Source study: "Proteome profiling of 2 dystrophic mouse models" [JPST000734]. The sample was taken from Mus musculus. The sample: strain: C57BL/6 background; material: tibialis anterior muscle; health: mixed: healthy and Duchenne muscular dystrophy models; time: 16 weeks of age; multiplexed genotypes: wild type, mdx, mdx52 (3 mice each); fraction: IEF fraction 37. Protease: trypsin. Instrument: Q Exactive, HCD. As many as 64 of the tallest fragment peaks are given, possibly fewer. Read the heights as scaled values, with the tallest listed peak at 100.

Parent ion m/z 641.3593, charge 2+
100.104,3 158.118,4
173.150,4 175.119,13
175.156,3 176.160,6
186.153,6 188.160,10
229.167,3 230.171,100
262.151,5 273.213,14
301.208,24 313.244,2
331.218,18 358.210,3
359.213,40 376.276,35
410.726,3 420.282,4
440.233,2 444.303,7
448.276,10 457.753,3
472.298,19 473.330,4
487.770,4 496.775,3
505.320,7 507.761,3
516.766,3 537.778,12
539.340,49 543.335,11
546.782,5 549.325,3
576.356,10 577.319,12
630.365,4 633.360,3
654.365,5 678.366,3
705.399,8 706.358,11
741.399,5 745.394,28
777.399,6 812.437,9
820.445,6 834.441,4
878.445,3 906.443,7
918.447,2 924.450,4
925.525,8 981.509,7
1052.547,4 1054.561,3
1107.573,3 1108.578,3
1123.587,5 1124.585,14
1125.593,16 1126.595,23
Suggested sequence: (tmt)-AFEEAEK(tmt) [0.99]
Modified residues: a TMT 6/10/11-plex tag on the N-terminus and a TMT 6/10/11-plex tag on K7
Elemental formula: C52[13C]8H94N10[15N]2O18
Precursor mass error: +1.7 ppm
Matched intensity: 40%
Bonds covered: 6 of 6
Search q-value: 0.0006
Protein: Transitional endoplasmic reticulum ATPase (Vcp, Q01853)
Position in protein: 289-295
Taxon: Mus musculus
Neutral mass: 1280.704 Da
Marked peaks: 230.171 is cleaved tag; 273.213 is a1+; 301.208 is b1+; 376.276 is y1+; 420.282 is a2+; 448.276 is b2+; 505.320 is y2+; 549.325 is a3+; 576.356 is y3+; 577.319 is b3+; 678.366 is a4+; 705.399 is y4+; 706.358 is b4+; 777.399 is b5+; 834.441 is y5+; 878.445 is a6+; 906.443 is b6+; 981.509 is y6+